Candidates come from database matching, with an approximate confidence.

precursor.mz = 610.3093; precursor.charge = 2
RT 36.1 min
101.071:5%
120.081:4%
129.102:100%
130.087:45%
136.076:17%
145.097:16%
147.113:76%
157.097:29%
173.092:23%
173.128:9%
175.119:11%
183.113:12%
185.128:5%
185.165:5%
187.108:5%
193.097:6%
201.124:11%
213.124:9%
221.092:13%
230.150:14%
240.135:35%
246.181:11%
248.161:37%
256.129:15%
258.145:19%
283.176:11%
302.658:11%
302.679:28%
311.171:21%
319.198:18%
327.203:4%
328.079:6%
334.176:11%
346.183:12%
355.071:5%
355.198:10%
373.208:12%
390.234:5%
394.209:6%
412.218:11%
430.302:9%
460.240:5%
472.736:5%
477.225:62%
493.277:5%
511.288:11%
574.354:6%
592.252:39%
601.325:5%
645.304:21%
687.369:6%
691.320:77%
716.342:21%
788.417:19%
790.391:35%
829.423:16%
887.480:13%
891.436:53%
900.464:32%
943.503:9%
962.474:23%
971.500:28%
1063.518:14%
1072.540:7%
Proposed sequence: GVTATVVDMGNR (0.99)
Chemical formula: C49H86N16O18S
Calculated monoisotopic mass: 1218.6027 Da
Cleavages seen: 9 of 11
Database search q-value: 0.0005
Order taken from the database: G1-V2, G10-N11
Interpreted peaks: 129.10 a2, 145.10 int TA-CO, 157.10 b2, 173.09 int TA, 173.13 int VT-CO, 175.12 y1, 183.11 int VT-H2O, 201.12 int VT, 230.15 a3, 240.14 b3-H2O, 258.15 b3, 311.17 b4-H2O, 346.18 y3, 373.21 int VTAT, 412.22 b5-H2O, 472.74 y9-H2O++, 477.23 y4, 511.29 b6-H2O, 592.25 y5, 691.32 y6, 790.39 y7, 891.44 y8, 962.47 y9, 1063.52 y10

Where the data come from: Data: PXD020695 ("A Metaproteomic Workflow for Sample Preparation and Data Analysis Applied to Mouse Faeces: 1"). Experimental condition: organism: mouse gut metagenome; material: faeces. The sample was digested using trypsin. Data were collected with HCD fragmentation on Q Exactive HF.